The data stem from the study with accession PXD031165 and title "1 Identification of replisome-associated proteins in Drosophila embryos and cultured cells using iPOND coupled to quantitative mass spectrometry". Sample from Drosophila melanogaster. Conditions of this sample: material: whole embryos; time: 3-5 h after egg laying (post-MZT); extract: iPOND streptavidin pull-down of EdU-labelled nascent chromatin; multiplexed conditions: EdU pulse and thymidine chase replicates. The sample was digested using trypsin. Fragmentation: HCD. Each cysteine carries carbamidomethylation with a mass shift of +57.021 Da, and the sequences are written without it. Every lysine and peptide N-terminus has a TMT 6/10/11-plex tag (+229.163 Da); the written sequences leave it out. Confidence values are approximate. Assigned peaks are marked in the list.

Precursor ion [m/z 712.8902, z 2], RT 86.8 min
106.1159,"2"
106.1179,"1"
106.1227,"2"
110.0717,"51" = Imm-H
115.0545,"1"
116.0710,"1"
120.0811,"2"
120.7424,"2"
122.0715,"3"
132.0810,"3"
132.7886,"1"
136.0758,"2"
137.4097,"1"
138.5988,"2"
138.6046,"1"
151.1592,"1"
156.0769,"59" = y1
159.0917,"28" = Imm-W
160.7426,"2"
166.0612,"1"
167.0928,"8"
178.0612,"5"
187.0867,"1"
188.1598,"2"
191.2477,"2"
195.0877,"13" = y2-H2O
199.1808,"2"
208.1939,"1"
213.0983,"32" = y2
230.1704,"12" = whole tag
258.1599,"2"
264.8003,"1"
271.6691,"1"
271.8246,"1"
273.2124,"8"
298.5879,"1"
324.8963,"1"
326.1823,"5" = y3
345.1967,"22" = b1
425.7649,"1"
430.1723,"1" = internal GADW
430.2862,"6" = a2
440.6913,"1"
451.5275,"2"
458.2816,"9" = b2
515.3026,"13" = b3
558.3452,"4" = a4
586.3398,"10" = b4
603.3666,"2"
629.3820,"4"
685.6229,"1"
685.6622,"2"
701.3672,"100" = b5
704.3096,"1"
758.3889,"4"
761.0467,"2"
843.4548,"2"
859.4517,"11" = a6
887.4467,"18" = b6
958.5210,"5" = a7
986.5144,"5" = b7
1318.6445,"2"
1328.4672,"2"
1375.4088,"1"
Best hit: DIGADWVILGH (99%)
PTMs: only the fixed ones
Mass error: -0.3 ppm
Share of listed intensity explained: 81%
Cleavages seen: 10 of 10
Source protein: Triosephosphate isomerase (Tpi, P29613)
Protein's organism: Drosophila melanogaster
Observed mass: 1423.766 Da
Specificity: one end was not made by the enzyme